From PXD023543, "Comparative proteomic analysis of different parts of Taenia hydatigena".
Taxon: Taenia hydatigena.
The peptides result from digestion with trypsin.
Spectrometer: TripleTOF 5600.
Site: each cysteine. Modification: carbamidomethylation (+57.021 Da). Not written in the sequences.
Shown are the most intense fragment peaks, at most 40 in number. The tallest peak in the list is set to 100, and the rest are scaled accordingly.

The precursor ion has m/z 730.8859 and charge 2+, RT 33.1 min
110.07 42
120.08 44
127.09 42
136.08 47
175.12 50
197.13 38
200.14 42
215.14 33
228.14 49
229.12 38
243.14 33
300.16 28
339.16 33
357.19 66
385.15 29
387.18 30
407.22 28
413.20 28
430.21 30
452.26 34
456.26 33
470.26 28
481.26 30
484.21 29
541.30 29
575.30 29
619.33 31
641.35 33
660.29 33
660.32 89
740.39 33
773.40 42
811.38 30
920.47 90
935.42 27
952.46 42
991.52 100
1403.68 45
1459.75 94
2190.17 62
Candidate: EINIAFLPVECR, probability 90%
Modified residues: only the fixed ones; Molecular formula: C65H105N17O19S; Error: +5.4 ppm; Intensity explained: 34%; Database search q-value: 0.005; Order not fixed by the main ion series: E1-I2, N3-I4, P8-C11
Annotated peaks: 991.52: y8; 920.47: y7; 660.32: y5; 175.12: y1; 120.08: immonium F; 773.40: y6; 243.14: b2; 215.14: a2; 339.16: b3-18; 541.30: b5; 470.26: b4